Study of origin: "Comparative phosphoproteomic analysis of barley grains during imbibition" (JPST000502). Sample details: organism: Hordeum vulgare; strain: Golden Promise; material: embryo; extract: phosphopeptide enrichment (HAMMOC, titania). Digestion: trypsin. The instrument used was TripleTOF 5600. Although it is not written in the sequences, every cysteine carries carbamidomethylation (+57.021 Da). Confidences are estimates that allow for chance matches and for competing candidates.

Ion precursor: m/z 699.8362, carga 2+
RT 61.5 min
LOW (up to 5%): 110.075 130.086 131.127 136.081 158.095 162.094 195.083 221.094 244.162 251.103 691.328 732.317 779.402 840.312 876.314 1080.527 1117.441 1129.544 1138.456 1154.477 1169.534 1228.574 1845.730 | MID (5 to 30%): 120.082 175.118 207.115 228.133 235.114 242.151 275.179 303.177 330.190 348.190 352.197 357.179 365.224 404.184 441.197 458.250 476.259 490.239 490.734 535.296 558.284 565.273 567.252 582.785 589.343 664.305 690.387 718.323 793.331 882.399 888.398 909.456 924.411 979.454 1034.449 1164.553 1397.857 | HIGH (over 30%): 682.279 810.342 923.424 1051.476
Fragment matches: 120.082 -> imm F, 158.095 -> y1-NH3+, 175.118 -> y1+, 207.115 -> a2+, 242.151 -> LQ internal, 348.190 -> b3+, 357.179 -> LQD internal, 404.184 -> y3+, 476.259 -> b4+, 567.252 -> y4+, 582.785 -> y9++, 589.343 -> b5+, 682.279 -> y5+, 691.328 -> precursor-NH3++, 810.342 -> y6+, 923.424 -> y7+, 1034.449 -> y8-NH3+, 1051.476 -> y8+, 1164.553 -> y9+
Suggested sequence: SFLQLQDYNDR
Estimated confidence: secure
Chemical formula: C61H91N17O21
Mass error: +0.2 ppm
Explained intensity: 67%
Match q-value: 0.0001
Measured neutral mass: 1397.658 Da